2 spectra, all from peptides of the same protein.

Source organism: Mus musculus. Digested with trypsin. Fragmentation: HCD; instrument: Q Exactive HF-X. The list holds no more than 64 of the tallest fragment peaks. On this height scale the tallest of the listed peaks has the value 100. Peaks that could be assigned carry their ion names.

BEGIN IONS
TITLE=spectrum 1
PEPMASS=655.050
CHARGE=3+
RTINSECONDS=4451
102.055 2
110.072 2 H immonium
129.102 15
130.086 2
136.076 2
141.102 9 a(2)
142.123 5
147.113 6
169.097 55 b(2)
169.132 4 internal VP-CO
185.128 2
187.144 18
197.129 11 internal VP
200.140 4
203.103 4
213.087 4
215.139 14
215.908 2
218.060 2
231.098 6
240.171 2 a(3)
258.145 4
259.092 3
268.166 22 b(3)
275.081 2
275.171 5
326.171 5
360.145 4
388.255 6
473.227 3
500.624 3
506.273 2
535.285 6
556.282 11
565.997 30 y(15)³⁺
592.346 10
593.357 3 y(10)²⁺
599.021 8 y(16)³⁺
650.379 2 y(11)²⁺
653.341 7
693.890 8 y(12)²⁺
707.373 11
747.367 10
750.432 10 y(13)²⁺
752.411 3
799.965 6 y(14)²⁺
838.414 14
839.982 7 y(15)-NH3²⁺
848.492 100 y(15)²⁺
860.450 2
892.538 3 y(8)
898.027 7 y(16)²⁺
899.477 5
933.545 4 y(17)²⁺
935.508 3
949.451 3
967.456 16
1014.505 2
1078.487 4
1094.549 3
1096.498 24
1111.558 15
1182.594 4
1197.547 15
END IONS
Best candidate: PAVPVLSNHRPPQPLKGR - 0.99

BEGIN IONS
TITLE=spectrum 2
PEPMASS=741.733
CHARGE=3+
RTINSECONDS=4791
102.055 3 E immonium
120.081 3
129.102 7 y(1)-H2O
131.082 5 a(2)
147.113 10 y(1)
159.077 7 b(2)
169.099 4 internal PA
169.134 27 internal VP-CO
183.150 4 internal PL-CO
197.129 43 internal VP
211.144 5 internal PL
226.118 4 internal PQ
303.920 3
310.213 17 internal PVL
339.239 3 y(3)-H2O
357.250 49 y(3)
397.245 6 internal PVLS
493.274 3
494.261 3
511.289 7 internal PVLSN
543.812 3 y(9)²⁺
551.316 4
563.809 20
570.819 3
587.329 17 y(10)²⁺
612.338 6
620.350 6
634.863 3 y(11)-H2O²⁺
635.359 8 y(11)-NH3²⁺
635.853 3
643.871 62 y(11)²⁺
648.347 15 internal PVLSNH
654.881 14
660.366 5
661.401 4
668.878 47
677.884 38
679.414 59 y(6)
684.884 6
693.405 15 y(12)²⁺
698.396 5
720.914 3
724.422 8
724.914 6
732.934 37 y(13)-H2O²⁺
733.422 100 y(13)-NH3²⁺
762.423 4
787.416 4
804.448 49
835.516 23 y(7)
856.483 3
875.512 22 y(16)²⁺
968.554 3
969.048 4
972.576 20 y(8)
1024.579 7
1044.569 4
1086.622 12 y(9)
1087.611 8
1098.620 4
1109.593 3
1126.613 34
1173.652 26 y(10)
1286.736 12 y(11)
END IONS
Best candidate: SAEGEPAVPVLSNHRPPQPLK - 0.98

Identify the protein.
Carbonic anhydrase 1 (Ca1, P13634).

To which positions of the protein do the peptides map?
SAEGEPAVPVLSNHRPPQPLK (233-253), PAVPVLSNHRPPQPLKGR (238-255).

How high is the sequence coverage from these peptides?
Covered: 23 of 261 residues = 9%.